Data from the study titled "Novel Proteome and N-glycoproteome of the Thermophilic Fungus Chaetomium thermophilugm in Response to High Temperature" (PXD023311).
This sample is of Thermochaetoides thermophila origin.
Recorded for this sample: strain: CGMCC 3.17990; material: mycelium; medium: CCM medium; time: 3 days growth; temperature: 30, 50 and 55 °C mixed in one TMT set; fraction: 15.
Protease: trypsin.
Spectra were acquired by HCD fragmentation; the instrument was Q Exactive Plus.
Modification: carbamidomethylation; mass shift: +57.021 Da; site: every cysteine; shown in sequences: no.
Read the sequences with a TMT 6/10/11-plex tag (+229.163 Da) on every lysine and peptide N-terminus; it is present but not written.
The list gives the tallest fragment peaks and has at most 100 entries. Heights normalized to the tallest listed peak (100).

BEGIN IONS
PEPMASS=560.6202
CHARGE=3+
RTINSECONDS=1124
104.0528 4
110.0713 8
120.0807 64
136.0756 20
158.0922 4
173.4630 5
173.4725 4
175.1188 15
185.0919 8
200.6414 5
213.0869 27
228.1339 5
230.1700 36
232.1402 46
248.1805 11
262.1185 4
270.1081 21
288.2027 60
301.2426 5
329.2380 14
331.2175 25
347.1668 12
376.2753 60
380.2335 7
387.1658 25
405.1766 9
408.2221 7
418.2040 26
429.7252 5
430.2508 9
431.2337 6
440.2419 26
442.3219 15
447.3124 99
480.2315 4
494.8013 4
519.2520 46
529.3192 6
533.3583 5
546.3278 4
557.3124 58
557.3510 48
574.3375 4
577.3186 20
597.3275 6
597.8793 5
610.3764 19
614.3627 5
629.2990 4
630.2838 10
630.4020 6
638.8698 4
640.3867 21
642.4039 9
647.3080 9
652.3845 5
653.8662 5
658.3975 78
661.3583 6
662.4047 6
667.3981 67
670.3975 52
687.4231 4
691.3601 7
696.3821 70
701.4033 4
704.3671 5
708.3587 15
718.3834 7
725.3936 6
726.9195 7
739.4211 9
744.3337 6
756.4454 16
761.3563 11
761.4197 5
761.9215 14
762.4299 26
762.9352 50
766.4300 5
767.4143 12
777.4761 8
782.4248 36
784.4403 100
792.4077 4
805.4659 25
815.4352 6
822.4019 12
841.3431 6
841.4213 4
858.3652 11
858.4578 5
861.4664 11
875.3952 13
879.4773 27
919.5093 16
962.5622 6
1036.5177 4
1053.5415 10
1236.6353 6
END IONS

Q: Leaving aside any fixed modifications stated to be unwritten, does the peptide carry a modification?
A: Negative.

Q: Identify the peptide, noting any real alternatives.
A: {"VIDTFNNQTADGR": "confident, 99%"}

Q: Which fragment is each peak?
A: 120.08 (immonium F); 158.09 (y1-NH3); 175.12 (y1); 230.17 (whole tag); 232.14 (y2); 301.24 (a1); 329.24 (b1); 347.17 (y3); 418.20 (y4); 442.32 (b2); 519.25 (y5); 557.35 (b3); 629.30 (y6-H2O); 630.28 (y6-NH3); 630.40 (a4); 640.39 (b4-H2O); 647.31 (y6); 658.40 (b4); 744.33 (y7-NH3); 761.36 (y7); 805.47 (b5); 858.37 (y8-NH3); 875.40 (y8); 919.51 (b6)